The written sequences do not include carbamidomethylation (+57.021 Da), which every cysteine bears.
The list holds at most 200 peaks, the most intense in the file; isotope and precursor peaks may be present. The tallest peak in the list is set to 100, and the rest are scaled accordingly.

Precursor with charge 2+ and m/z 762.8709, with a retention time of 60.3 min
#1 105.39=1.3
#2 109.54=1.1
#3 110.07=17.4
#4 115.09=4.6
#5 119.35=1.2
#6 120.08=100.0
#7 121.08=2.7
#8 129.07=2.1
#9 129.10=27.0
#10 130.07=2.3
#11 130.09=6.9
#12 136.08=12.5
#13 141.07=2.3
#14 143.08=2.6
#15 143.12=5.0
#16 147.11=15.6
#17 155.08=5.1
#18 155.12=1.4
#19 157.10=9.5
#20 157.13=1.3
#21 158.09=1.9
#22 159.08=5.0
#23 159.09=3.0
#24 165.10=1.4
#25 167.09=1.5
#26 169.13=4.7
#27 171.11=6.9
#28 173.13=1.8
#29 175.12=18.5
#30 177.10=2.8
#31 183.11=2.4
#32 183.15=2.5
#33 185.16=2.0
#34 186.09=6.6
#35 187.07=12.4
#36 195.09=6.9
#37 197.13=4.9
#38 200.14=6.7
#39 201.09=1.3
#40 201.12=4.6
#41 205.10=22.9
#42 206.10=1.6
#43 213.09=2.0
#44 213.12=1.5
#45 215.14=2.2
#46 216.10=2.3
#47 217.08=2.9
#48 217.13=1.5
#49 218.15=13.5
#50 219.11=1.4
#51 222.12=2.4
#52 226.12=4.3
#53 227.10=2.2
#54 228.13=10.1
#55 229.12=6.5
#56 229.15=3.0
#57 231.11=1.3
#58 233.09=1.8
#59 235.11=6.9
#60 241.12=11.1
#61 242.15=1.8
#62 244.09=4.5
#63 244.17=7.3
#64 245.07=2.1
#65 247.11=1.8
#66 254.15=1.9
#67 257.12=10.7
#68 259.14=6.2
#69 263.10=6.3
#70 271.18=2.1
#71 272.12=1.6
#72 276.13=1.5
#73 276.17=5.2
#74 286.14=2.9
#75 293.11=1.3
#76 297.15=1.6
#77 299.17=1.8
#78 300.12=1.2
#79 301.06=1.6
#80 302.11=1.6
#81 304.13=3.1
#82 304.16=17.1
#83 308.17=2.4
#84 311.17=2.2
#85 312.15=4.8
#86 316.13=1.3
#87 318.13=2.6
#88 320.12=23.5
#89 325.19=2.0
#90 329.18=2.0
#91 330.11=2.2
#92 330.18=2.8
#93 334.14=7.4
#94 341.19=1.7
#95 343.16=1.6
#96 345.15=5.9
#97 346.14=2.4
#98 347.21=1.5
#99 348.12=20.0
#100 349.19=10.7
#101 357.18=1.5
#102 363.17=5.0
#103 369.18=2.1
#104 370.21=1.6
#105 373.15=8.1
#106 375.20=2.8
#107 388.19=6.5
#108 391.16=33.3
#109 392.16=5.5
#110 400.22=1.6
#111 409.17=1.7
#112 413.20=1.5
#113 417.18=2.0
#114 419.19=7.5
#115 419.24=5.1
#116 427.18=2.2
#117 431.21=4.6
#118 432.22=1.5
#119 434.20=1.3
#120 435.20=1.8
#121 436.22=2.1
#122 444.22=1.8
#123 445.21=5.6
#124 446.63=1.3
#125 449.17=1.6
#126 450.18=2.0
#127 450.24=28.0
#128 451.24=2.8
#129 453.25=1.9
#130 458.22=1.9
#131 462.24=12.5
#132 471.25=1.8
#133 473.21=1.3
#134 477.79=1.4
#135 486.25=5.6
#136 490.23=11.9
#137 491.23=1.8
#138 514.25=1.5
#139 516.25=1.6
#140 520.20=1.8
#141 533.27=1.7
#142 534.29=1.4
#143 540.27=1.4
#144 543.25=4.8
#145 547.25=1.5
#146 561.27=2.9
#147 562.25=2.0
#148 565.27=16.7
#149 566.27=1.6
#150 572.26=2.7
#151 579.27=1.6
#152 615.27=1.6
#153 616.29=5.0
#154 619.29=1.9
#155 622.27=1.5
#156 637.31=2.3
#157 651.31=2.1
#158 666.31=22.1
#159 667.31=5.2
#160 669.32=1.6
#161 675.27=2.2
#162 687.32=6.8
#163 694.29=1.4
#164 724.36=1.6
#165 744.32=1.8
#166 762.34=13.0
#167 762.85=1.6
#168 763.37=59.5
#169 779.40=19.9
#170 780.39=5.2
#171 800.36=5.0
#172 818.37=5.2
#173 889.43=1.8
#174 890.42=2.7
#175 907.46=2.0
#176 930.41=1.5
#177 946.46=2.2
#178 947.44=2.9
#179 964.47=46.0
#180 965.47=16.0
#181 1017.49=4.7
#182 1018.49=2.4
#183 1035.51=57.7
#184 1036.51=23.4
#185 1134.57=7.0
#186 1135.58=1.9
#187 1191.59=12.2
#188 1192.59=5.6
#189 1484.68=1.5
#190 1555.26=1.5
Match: ADFGVAGQLTDTMAK
Match confidence: secure
Alternatives: none found
Modifications: none
Elemental formula: C65H105N17O23S
Calculated monoisotopic mass: 1523.7290 Da
Backbone bonds with an ion: 13 of 14
Observed mass: 1523.727 Da
Residues the ladder does not order: A1-D2
Ion assignments:
  120.08 F immonium
  1035.51 y10
  964.47 y9
  391.16 b4
  450.24 y4
  129.10 y1-H2O
  320.12 internal DFG
  1036.51 y10+i
  205.10 internal FG
  666.31 y6
  348.12 internal DTM
  779.40 y7
  304.16 internal FGV
  565.27 y5
  965.47 y9+i
  147.11 y1
  218.15 y2
  187.07 b2
  1191.59 y12
  490.23 b5
  349.19 y3
  257.12 internal AGQ
  228.13 internal GVA
  157.10 internal GV
  373.15 b4-H2O
  419.19 internal DFGV
  334.14 b3
  1134.57 y11
  171.11 internal VA
  130.09 y1-NH3
  235.11 internal DF-CO
  200.14 y2-H2O
  186.09 internal GQ
  263.10 internal DF
  1192.59 y12+i
  392.16 b4+i
  667.31 y6+i
  159.08 a2
  143.12 internal VA-CO
  363.17 a4
  197.13 internal LT-H2O
  1017.49 y10-H2O
  201.12 y2-NH3
  431.21 internal LTDT
  304.13 internal TMA
  947.44 y9-NH3
  217.08 internal TD
  451.24 y4+i
  375.20 internal FGVA
  177.10 internal FG-CO
  121.08 F immonium+i
  318.13 internal TDT
  1018.49 y10-H2O+i
  946.46 y9-H2O
  330.11 internal DTM-H2O
  215.14 internal LT
  129.07 internal AG
  907.46 y8
  1135.58 y11+i
  158.09 internal GQ-CO
  458.22 internal QLTD
  233.09 internal TM
  242.15 internal QL
  491.23 b5+i
  299.17 internal GQL
  400.22 internal GQLT
  206.10 internal FG+i
  449.17 internal TDTM
  566.27 y5+i
  370.21 internal AGQL
  432.22 y4-H2O
  547.25 y5-H2O
  316.13 b3-H2O
  300.12 internal TDT-H2O

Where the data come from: The sample material stems from Homo sapiens. Sample details: clinical group: rheumatoid arthritis; material: CD14+ monocytes; treatment: tocilizumab; time: 4 months; method: LC-MS/MS Q Exactive. Spectra were acquired by HCD fragmentation.